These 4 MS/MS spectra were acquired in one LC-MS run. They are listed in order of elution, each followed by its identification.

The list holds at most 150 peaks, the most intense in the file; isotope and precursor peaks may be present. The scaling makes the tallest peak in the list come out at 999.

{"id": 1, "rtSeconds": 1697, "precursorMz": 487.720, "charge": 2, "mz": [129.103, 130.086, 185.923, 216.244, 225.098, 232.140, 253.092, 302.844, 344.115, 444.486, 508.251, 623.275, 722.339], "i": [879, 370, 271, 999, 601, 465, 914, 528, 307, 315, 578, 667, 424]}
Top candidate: DHVDFEGR
Confidence: almost certain
Peptide ends: one end was not made by the enzyme
Fragment assignments: 253.092 b2, 623.275 y5, 225.098 a2, 508.251 y4, 232.140 y2, 722.339 y6

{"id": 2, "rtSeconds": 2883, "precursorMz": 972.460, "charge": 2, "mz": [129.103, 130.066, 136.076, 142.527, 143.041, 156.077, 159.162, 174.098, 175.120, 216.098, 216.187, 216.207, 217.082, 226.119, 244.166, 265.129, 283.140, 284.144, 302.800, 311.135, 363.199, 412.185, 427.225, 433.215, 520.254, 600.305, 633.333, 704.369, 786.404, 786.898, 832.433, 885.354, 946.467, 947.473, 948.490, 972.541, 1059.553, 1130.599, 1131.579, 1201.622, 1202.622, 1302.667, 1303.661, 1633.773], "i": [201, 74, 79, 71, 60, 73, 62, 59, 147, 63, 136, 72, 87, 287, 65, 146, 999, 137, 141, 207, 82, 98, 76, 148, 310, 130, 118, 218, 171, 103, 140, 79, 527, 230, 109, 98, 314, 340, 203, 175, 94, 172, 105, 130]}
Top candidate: GD[Dehydrated]GVTDDTAAINQAISSGNR
Confidence: highly likely
Fragment assignments: 283.140 a4, 946.467 y9, 1130.599 y11, 1059.553 y10, 520.254 y5, 947.473 y9+i, 704.369 y7, 311.135 b4, 1201.622 y12, 1302.667 y13, 433.215 y4, 175.120 y1, 832.433 y8, 284.144 a4+i, 1633.773 y16, 633.333 y6, 1303.661 y13+i, 412.185 b5, 1202.622 y12+i, 217.082 TD internal, 885.354 b10

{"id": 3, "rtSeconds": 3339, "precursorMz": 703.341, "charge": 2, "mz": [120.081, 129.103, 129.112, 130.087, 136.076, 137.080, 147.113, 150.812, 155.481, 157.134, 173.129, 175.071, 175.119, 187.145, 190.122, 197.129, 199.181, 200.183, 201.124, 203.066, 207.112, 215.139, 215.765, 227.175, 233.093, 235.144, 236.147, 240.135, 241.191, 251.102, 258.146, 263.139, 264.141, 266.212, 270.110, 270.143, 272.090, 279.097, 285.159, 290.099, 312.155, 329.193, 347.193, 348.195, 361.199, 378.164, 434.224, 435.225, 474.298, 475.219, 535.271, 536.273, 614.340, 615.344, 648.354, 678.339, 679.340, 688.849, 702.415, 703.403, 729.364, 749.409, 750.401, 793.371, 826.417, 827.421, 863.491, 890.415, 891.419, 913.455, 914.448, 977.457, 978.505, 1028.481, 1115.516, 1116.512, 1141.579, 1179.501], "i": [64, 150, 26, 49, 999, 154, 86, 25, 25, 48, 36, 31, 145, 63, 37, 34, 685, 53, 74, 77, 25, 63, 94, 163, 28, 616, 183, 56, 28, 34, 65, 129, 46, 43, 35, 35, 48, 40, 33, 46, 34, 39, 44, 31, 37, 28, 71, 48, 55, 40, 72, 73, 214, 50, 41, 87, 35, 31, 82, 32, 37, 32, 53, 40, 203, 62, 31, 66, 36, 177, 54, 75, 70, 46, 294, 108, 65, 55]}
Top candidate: LISDSPDGM[Oxidation]IWR
Confidence: highly likely
Peptide ends: one end was not made by the enzyme
Fragment assignments: 199.181 a2, 1115.516 y10-CH4SO, 614.340 y5-CH4SO, 826.417 y7-CH4SO, 913.455 y8-CH4SO, 227.175 b2, 175.119 y1, 1116.512 y10-CH4SO+i, 678.339 y5, 977.457 y8, 890.415 y7, 827.421 y7-CH4SO+i, 1179.501 y10, 200.183 a2+i, 615.344 y5-CH4SO+i, 272.090 SDS-H2O internal, 290.099 SDS internal, 1028.481 y9-CH4SO, 793.371 y6, 361.199 y2, 729.364 y6-CH4SO, 891.419 y7+i, 270.110 PDG internal, 679.340 y5+i, 129.112 imm R

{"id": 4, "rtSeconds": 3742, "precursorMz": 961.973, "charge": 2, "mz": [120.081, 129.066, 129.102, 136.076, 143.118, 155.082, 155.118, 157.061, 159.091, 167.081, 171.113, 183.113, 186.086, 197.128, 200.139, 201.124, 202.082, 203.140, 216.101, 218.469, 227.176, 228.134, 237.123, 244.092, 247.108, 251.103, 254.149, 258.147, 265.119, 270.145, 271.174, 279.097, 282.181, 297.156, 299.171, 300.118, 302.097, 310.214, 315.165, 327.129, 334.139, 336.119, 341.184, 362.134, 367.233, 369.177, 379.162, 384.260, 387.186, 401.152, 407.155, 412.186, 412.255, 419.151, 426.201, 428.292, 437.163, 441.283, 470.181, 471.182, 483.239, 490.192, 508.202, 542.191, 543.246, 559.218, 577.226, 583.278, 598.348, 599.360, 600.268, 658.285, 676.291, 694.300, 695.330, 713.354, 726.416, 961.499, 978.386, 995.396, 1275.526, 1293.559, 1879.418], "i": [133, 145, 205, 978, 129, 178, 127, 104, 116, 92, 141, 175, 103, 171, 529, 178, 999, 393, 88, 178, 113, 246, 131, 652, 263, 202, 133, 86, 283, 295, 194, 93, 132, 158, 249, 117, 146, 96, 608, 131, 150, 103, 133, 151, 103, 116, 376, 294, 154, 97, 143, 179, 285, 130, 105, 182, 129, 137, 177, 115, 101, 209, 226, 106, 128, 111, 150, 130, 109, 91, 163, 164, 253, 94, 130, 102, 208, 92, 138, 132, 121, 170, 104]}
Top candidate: AGDYTSVDEGIGAGLLSNLA
Confidence: highly likely
Peptide ends: one end was not made by the enzyme
Fragment assignments: 136.076 imm Y, 244.092 b3, 315.165 LSN internal, 203.140 y2, 379.162 a4, 676.291 b7-H2O, 299.171 y3-H2O, 228.134 GIG internal, 508.202 b5, 490.192 b5-H2O, 1293.559 b14, 297.156 LSN-H2O internal, 387.186 y4-NH3, 577.226 b6-H2O, 302.097 DEG internal, 129.066 b2, 407.155 b4, 995.396 b10, 437.163 GDYT internal, 186.086 GAG internal, 336.119 GDY internal, 694.300 b7

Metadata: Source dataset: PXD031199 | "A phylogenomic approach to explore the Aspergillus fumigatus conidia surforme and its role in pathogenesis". Trypsin shaving of the conidial surface of four Aspergillus species (A. fumigatus, A. fischeri, A. oerlinghausenensis, A. lentulus) in resting and swollen (4 h germinated) conidia. The aim is to find surface proteins unique to A. fumigatus. Three biological replicates per species. Sample conditions: material: conidial surface peptides (trypsin shaving); medium: potato dextrose agar. Proteins were digested with trypsin. Which instrument? Q Exactive HF.